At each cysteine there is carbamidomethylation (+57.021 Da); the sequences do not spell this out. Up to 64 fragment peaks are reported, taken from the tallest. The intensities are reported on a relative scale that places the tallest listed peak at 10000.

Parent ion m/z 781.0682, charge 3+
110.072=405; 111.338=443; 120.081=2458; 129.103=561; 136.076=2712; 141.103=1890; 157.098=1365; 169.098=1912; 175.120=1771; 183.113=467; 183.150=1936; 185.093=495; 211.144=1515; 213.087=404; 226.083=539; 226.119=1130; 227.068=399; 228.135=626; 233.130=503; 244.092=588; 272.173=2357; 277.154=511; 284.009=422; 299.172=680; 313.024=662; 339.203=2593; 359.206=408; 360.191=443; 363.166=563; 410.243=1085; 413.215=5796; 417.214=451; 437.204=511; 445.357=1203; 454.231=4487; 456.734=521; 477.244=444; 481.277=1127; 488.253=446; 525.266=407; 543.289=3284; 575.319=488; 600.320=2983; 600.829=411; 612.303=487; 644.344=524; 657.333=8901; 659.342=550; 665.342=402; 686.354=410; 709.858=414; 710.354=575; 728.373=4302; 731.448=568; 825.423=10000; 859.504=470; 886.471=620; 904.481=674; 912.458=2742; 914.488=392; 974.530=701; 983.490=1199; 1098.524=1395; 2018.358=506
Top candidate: VGAAYLESLPLQDASPAGGPSSPR as its M+1 isotope (0.90)
PTMs: none | Monoisotopic mass: 2339.1757 Da | Backbone bonds with an ion: 16 of 23 | Protein: Tumor necrosis factor receptor superfamily member 8 (TNFRSF8, P28908) | Residues: 475-498
Matched peaks:
ion	m/z
y9	825.423
y7	657.333
y9++	413.215
internal PLQD	454.231
y8	728.373
y5	543.289
y6	600.320
y10	912.458
immonium Y	136.076
internal PLQ	339.203
y2	272.173
internal LP-CO	183.150
internal PA	169.098
internal PA-CO	141.103
y1	175.120
internal LP	211.144
y12	1098.524
b2	157.098
y11	983.490
internal PAG	226.119
b4	299.172
b9	904.481
b3	228.135
b9-H2O	886.471
internal QD	244.092
y8-H2O	710.354
internal GAAY	363.166
a2	129.103
y10++	456.734
internal YL	277.154
internal SP	185.093
b6	575.319
internal PLQDAS	612.303
y15-H2O++	709.858
b7-H2O	686.354
y3	359.206
internal PLQDA	525.266

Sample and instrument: organism=Homo sapiens. Fragmentation | HCD.